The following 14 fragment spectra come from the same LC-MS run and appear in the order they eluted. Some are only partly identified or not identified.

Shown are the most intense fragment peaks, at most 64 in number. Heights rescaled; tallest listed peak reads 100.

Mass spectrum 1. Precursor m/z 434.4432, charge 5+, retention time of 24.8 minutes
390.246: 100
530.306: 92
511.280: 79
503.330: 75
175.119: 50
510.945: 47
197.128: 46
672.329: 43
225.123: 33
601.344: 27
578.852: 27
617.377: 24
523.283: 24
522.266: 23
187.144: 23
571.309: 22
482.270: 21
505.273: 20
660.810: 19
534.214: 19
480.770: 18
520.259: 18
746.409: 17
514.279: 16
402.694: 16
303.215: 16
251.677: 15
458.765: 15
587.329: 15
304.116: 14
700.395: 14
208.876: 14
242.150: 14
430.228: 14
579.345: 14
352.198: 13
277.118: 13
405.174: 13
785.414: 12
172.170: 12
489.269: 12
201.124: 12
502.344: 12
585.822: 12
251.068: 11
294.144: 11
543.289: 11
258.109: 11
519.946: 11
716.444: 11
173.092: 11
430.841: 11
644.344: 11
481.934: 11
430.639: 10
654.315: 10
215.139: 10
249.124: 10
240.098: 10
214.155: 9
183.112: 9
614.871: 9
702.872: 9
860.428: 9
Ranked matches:
1. QLTIHQSSVKEAENVLSKR picked at isotope +1 (confidence 98%)
Elemental formula: C92H159N29O31
Peak annotations: 175.119 y1 +R, 303.215 y2 +K, 390.246 y3 +S, 503.330 y4 +L, 716.444 y6 +NV, 458.765 y8^2 +AE, 523.283 y9^2 +E, 587.329 y10^2 +K, 571.309 y15^3, 242.150 b2 +QL, 514.279 y9-H2O^2, 225.123 b2-NH3, 352.198 b6-H2O^2, 214.155 a2, 430.639 precursor-H2O^5, 430.841 precursor-NH3^5

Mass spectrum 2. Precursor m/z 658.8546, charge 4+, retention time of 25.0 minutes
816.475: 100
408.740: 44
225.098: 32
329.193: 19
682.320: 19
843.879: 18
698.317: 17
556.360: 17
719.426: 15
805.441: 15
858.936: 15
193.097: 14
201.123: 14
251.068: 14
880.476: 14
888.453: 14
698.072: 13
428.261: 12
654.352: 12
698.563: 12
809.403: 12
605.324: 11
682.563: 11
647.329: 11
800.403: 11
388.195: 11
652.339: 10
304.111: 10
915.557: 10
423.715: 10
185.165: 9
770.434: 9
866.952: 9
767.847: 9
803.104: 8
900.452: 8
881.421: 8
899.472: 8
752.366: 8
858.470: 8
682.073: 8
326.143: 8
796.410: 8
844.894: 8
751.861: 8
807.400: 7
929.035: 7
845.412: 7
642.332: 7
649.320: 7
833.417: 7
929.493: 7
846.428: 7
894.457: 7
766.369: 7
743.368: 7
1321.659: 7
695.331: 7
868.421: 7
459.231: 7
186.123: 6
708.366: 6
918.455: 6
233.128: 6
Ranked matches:
1. SHTLAHQAASAGKLEDVVPYKVPGR picked at isotope +1 (confidence 99%)
Elemental formula: C116H187N35O35
Peak annotations: 329.193 y3 +PGR, 428.261 y4 +V, 556.360 y5 +K, 186.123 y5^3, 719.426 y6 +Y, 816.475 y7 +P, 408.740 y7^2, 915.557 y8 +V, 803.104 y23^3, 225.098 b2 +SH, 326.143 b3 +T, 647.329 b6 +LAH, 388.195 b7^2 +Q, 846.428 b8 +A, 423.715 b8^2, 459.231 b9^2 +A, 809.403 b16^2, 858.936 b17^2 +V, 770.434 y14-NH3^2, 805.441 y15-H2O^2, 743.368 b15-NH3^2, 800.403 b16-H2O^2, 899.472 b18-H2O^2, 654.352 precursor-NH3^4

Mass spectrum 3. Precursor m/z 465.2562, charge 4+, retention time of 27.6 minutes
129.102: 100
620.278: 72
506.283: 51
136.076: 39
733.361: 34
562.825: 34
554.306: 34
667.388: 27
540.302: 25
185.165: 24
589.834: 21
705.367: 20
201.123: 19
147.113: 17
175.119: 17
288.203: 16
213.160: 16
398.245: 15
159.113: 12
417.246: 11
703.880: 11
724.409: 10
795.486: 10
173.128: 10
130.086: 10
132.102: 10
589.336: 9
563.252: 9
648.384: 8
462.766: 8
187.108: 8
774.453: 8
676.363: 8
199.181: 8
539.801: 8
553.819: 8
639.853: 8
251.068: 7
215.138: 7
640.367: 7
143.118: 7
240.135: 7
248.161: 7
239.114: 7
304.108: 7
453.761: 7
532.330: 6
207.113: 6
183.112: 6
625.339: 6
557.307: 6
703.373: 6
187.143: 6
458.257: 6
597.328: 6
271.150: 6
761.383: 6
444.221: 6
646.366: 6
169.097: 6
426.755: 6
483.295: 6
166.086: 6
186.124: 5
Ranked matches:
1. NRYEGILSEKLHELR picked at isotope +1 (confidence 99%)
Elemental formula: C81H133N25O25
Peak annotations: 175.119 y1 +R, 288.203 y2 +L, 417.246 y3 +E, 554.306 y4 +H, 667.388 y5 +L, 795.486 y6 +K, 398.245 y6^2, 462.766 y7^2 +E, 506.283 y8^2 +S, 562.825 y9^2 +L, 271.150 b2 +NR, 563.252 b4 +YE, 620.278 b5 +G, 733.361 b6 +I, 453.761 y7-H2O^2, 553.819 y9-H2O^2, 703.880 y12-NH3^2, 705.367 a6, 173.128 internal-LS-CO, 183.112 internal-LS-H2O, 201.123 internal-LS, 458.257 internal-LSEK, 136.076 immonium Y

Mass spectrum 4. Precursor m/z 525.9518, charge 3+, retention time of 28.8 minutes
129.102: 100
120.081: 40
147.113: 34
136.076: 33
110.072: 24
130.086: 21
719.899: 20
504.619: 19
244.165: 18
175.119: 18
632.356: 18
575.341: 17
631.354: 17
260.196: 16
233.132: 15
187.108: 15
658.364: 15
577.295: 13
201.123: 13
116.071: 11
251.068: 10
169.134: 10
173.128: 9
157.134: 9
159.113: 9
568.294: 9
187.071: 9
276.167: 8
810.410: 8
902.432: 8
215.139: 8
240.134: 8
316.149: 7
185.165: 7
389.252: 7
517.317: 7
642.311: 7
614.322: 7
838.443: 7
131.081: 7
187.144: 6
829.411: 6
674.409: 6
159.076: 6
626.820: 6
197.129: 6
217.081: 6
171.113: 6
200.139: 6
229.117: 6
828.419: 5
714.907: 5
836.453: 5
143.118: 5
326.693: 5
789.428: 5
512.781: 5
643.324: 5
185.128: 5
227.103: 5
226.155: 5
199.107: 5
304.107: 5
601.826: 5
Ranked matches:
1. QVTEIHTKSEVFR picked at isotope +2 (confidence 20%)
2. VTAPEGVSSVGKPYGK (confidence 15%)
3. other (confidence 65%)
More than one sequence is compatible with the scan.
Peak annotations (top candidate): 175.119 y1 +R, 512.781 b9^2, 577.295 b10^2 +E, 626.820 b11^2 +V, 614.322 y10-H2O^2, 568.294 b10-H2O^2, 200.139 a2, 110.072 immonium H, 120.081 immonium F

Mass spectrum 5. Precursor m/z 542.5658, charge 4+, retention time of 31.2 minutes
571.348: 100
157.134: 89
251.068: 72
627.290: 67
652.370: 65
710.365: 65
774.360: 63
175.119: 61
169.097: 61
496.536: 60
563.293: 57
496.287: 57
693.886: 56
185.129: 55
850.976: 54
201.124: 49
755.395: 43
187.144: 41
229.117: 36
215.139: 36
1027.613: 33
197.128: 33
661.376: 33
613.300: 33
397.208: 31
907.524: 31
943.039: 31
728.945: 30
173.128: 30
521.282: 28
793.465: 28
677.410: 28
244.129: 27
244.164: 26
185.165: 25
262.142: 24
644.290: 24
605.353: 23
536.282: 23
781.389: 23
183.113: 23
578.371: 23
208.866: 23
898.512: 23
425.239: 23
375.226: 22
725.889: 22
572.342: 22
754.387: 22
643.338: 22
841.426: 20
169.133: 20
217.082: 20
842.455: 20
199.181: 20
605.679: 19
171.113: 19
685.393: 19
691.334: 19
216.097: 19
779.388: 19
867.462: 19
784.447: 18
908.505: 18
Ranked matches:
1. IAPALDESTIKSQIKPVLDK picked at isotope +1 (confidence 99%)
Elemental formula: C97H168N24O31
Peak annotations: 262.142 y2 +DK, 375.226 y3 +L, 571.348 y5 +PV, 1027.613 y9, 728.945 y13^2, 793.465 y14^2 +E, 850.976 y15^2 +D, 907.524 y16^2 +L, 605.353 y16^3, 943.039 y17^2 +A, 661.376 y18^3 +P, 496.287 y18^4, 185.129 b2 +IA, 710.365 b7, 244.129 y2-H2O, 784.447 y14-H2O^2, 842.455 y15-NH3^2, 898.512 y16-H2O^2, 779.388 b8-H2O, 725.889 b14-NH3^2, 157.134 a2, 397.208 internal-PALD, 425.239 internal-PVLD, 496.536 y18^4+i

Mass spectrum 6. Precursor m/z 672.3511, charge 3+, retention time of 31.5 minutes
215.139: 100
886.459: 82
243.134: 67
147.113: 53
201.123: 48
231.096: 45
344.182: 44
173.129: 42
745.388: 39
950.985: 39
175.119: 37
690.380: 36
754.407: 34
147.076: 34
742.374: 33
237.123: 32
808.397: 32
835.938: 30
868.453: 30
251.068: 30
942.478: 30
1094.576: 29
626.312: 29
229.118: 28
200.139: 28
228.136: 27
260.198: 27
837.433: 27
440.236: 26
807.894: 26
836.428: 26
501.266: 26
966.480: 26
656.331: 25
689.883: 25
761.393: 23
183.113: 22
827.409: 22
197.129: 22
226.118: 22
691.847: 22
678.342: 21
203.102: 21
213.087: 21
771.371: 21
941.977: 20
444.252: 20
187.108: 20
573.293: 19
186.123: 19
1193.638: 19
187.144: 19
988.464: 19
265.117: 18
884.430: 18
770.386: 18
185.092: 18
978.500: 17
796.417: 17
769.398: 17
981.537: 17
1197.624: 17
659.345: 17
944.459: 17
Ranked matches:
1. IETYEGKVKEFSDDLIK picked at isotope +1 (confidence 99%)
Elemental formula: C91H144N20O31
Peak annotations: 147.113 y1 +K, 260.198 y2 +I, 187.144 y3^2 +L, 837.433 y7, 966.480 y8 +E, 1094.576 y9 +K, 1193.638 y10 +V, 689.883 y12^2 +GK, 754.407 y13^2 +E, 835.938 y14^2 +Y, 886.459 y15^2 +T, 950.985 y16^2 +E, 243.134 b2 +IE, 344.182 b3 +T, 941.977 y16-H2O^2, 942.478 y16-NH3^2, 215.139 a2, 186.123 internal-GK, 201.123 internal-DL-CO, 203.102 internal-ET-CO, 213.087 internal-ET-H2O, 229.118 internal-DL, 231.096 internal-ET, 237.123 internal-TY-CO, 265.117 internal-TY, 690.380 y12^2+i

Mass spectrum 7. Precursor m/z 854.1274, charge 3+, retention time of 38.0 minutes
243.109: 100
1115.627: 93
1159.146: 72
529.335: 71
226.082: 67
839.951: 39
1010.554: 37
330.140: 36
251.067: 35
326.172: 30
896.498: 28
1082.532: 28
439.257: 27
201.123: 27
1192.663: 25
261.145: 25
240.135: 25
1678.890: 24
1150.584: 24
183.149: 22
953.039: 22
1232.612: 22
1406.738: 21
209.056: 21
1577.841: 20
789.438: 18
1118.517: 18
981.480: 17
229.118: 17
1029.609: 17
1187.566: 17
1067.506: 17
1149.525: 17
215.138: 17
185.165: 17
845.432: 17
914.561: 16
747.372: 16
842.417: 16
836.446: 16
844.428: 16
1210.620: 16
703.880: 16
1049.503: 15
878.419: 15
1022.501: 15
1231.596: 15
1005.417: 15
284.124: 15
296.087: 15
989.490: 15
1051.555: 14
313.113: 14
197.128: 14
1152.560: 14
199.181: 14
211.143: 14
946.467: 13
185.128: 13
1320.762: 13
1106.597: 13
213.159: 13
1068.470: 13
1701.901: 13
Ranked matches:
1. NQSPIDLITGEAKYDSGLKPLTAK picked at isotope +1 (confidence 99%)
Elemental formula: C113H187N29O38
Peak annotations: 529.335 y5, 914.561 y9, 1029.609 y10 +D, 1192.663 y11 +Y, 1320.762 y12 +K, 1577.841 y15 +GEA, 789.438 y15^2, 1678.890 y16 +T, 839.951 y16^2, 896.498 y17^2 +I, 953.039 y18^2 +L, 1010.554 y19^2 +D, 1115.627 y21^2 +PI, 1159.146 y22^2 +S, 243.109 b2 +NQ, 330.140 b3 +S, 201.123 y2-NH3, 1106.597 y21-H2O^2, 226.082 b2-NH3, 313.113 b3-NH3, 1022.501 b10-NH3, 1150.584 b11-H2O, 183.149 internal-PI-CO, 197.128 internal-IT-H2O, 211.143 internal-PI, 215.138 internal-IT, 229.118 internal-ID, 326.172 internal-PID, 439.257 internal-PIDL

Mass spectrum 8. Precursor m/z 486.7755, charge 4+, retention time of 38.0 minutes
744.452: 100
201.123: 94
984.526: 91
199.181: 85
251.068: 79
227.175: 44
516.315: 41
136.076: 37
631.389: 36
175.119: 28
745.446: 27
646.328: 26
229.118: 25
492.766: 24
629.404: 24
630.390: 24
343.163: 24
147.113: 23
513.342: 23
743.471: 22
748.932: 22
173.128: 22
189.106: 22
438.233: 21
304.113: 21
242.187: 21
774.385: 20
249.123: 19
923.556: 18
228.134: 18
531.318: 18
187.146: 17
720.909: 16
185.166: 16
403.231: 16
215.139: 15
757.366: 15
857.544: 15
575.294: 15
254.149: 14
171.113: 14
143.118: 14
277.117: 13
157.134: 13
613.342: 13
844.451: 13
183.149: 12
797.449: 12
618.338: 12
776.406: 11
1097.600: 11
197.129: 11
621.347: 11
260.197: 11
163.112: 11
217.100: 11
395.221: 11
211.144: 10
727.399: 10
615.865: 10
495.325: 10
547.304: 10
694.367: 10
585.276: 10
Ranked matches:
1. LCDLGTIKIPLQAHFGSK picked at isotope +3 (confidence 90%)
Peak annotations: 147.113 y1 +K, 438.233 y4 +FGS, 575.294 y5 +H, 646.328 y6 +A, 774.385 y7 +Q, 984.526 y9 +PL, 492.766 y9^2, 1097.600 y10 +I, 748.932 y14^2, 217.100 b2 +LC, 844.451 b8, 757.366 y7-NH3, 585.276 b6-H2O, 189.106 a2, 694.367 internal-PLQAHF

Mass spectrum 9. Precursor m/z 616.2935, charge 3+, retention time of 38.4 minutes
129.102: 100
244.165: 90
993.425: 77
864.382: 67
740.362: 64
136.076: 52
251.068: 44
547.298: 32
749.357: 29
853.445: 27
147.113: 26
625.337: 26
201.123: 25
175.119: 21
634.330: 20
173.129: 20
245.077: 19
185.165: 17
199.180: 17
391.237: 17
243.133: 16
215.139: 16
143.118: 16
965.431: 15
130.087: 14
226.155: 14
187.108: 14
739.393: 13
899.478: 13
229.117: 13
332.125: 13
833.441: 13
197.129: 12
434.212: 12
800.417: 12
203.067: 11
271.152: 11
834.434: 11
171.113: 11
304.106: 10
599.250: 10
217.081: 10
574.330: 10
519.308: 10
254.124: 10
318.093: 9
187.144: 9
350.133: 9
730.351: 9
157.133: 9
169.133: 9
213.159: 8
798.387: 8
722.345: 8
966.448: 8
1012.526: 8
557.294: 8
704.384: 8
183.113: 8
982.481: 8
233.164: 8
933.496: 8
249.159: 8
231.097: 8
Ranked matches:
1. NRYLSDDELDSFFPK picked at isotope +1 (confidence 99%)
Elemental formula: C83H120N20O28
Peak annotations: 147.113 y1 +K, 244.165 y2 +P, 391.237 y3 +F, 625.337 y5 +SF, 740.362 y6 +D, 853.445 y7 +L, 982.481 y8 +E, 271.152 b2 +NR, 434.212 b3 +Y, 547.298 b4 +L, 634.330 b5 +S, 749.357 b6 +D, 864.382 b7 +D, 993.425 b8 +E, 129.102 y1-H2O, 130.087 y1-NH3, 226.155 y2-H2O, 722.345 y6-H2O, 254.124 b2-NH3, 965.431 a8, 173.129 internal-LS-CO, 183.113 internal-LS-H2O, 201.123 internal-LS, 203.067 internal-SD, 215.139 internal-EL-CO, 217.081 internal-DE-CO, 229.117 internal-LD, 243.133 internal-EL, 245.077 internal-DE, 318.093 internal-SDD, 332.125 internal-DSF-H2O, 350.133 internal-DSF, 136.076 immonium Y

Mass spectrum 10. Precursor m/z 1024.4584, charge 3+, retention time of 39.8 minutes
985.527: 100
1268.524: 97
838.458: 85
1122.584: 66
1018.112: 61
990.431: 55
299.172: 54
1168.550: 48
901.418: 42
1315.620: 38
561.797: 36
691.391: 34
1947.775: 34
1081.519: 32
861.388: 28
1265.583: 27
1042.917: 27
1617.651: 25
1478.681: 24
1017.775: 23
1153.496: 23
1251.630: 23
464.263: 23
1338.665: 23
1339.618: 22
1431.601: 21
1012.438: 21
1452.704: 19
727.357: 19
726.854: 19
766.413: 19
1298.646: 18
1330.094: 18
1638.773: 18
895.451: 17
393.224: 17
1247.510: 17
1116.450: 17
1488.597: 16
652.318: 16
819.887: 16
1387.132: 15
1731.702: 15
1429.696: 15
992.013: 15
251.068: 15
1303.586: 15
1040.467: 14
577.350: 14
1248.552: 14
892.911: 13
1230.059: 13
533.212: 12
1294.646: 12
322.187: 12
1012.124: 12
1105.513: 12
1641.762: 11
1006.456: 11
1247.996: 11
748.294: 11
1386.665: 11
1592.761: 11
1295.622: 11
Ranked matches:
1. ACSRDNTLEYDYGENSEHFFNLAAFR picked at isotope +2 (confidence 90%)
Peak annotations: 322.187 y2 +FR, 393.224 y3 +A, 464.263 y4 +A, 577.350 y5 +L, 691.391 y6 +N, 838.458 y7 +F, 985.527 y8 +F, 1122.584 y9 +H, 561.797 y9^2, 1251.630 y10 +E, 1338.665 y11 +S, 1452.704 y12 +N, 726.854 y12^2, 1638.773 y14 +GE, 819.887 y14^2, 901.418 y15^2 +Y, 1040.467 y17^2 +YD, 533.212 b5, 861.388 b8 +NTL, 990.431 b9 +E, 1153.496 b10 +Y, 1268.524 b11 +D, 1431.601 b12 +Y, 1488.597 b13 +G, 1617.651 b14 +E, 1731.702 b15 +N, 1947.775 b17 +SE, 1042.917 b18^2 +H, 1116.450 b19^2 +F, 892.911 y15-NH3^2, 1017.775 precursor-H2O^3, 1018.112 precursor-NH3^3, 299.172 internal-NLA, 727.357 y12^2+i

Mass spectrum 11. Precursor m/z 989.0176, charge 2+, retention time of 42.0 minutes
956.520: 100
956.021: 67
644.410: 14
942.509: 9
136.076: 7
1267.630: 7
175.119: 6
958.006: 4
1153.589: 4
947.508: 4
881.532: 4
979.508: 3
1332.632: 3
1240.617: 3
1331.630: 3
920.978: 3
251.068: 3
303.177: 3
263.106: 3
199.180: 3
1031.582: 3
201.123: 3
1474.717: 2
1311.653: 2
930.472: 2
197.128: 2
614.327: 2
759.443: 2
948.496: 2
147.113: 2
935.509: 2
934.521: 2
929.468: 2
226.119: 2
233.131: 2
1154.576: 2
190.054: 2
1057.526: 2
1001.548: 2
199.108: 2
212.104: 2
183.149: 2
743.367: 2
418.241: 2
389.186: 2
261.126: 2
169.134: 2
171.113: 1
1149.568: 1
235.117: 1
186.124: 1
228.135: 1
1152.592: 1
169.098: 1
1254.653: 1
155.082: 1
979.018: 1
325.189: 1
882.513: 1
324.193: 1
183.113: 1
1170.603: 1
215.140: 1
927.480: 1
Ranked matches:
1. M(ox)LQSEVNRLEDLLAATR picked at isotope +2 (confidence 90%)
Elemental formula: C82H143N25O29S
Peak annotations: 175.119 y1 +R, 418.241 y4 +AAT, 644.410 y6 +LL, 759.443 y7 +D, 261.126 b2 +M(ox)L, 389.186 b3 +Q, 1331.630 b11, 197.128 b2-CH4SO, 325.189 b3-CH4SO, 1267.630 b11-CH4SO, 233.131 a2, 956.021 precursor-CH4SO^2, 979.018 precursor-H2O^2, 979.508 precursor-NH3^2, 956.520 precursor-CH4SO^2+i, 1332.632 b11+i

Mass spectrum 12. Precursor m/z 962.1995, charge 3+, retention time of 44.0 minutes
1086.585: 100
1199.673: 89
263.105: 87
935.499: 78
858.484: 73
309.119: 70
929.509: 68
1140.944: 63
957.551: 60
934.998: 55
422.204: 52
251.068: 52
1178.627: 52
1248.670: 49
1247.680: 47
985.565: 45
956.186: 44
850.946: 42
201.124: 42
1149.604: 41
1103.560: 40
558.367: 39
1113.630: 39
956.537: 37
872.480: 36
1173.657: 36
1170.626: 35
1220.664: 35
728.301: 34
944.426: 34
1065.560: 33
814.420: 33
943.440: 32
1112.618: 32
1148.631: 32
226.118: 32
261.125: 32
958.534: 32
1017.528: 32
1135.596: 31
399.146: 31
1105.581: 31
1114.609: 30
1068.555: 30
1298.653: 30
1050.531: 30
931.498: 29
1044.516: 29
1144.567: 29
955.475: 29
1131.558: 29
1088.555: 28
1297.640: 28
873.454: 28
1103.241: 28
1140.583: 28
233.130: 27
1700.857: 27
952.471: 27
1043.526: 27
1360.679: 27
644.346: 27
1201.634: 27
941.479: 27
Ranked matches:
1. SLENTLKQTNLSLNKLEVTIQNLNR picked at isotope +1 (confidence 60%)
2. SLEN(deam)TLKQTNLSLNKLEVTIQNLNR (confidence 30%)
Either deamidation, or the instrument picked a heavier isotope.
Peak annotations (top candidate): 644.346 y5, 858.484 y7 +TI, 957.551 y8 +V, 1086.585 y9 +E, 1199.673 y10 +L, 985.565 y17^2, 1113.630 y19^2 +KQ, 201.124 b2 +SL, 956.186 precursor-NH3^3

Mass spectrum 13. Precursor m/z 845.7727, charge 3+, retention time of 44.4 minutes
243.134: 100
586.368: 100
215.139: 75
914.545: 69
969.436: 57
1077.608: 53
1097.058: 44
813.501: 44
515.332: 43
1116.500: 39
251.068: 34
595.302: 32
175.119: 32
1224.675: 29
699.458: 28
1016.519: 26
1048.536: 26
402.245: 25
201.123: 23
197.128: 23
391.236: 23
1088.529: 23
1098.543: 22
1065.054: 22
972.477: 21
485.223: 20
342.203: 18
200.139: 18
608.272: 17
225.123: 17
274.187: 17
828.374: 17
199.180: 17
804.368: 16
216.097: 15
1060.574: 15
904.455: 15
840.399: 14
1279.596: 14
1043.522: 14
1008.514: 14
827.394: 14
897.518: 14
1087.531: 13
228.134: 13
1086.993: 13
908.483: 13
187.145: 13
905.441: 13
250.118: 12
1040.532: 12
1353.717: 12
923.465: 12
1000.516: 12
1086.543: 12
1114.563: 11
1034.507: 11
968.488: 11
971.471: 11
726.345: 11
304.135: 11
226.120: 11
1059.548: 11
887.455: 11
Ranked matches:
1. ELVPPPVSM(ox)TNEFYTNIALQVR picked at isotope +1 (confidence 80%)
2. ELVP(ox)PPVSMTNEFYTNIALQVR picked at isotope +1 (confidence 10%)
Positional isomers that this scan does not fully resolve.
Peak annotations (top candidate): 175.119 y1 +R, 274.187 y2 +V, 402.245 y3 +Q, 515.332 y4 +L, 586.368 y5 +A, 699.458 y6 +I, 813.501 y7 +N, 914.545 y8 +T, 1077.608 y9 +Y, 1224.675 y10 +F, 1353.717 y11 +E, 1048.536 y18^2, 1097.058 y19^2 +P, 243.134 b2 +EL, 342.203 b3 +V, 897.518 y8-NH3, 1060.574 y9-NH3, 1065.054 y19-CH4SO^2, 225.123 b2-H2O, 215.139 a2, 197.128 internal-VP, 200.139 internal-NI-CO, 216.097 internal-TN, 228.134 internal-NI, 391.236 internal-VPPP

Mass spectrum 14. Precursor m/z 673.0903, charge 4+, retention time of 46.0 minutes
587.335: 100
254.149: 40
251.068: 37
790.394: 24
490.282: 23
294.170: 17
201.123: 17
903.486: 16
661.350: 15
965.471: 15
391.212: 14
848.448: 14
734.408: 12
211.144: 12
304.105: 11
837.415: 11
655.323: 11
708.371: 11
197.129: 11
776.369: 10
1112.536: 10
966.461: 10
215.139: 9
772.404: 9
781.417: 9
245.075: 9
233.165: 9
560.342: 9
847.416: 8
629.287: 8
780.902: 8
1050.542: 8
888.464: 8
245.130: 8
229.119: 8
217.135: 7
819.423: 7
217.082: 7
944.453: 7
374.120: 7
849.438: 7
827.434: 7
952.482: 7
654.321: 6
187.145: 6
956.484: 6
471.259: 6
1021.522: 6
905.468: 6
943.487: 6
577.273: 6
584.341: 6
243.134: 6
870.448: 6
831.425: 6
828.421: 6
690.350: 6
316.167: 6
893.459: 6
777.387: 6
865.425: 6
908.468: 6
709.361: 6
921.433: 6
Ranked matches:
1. LPPYLQDETKYLSYENFPVLCR picked at isotope +1 (confidence 90%)
Peak annotations: 391.212 y3 +LCR, 490.282 y4 +V, 587.335 y5 +P, 294.170 y5^2, 734.408 y6 +F, 848.448 y7 +N, 211.144 b2 +LP, 471.259 b4 +PY, 584.341 b5 +L, 827.434 b7 +QD, 956.484 b8 +E, 831.425 y7-NH3, 847.416 b14-H2O^2, 316.167 internal-VLC

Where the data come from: Sample source (organism): Pocillopora acuta. The study asks which coral proteins change at the onset of metamorphosis, from swimming planula to the metamorphosis-committed settler (stage 4). Pools of larvae from distinct brooding Pocillopora acuta parent colonies were sampled at both stages to consider maternal carry-over effects. The protease here was trypsin. Acquisition: HCD on Q Exactive HF.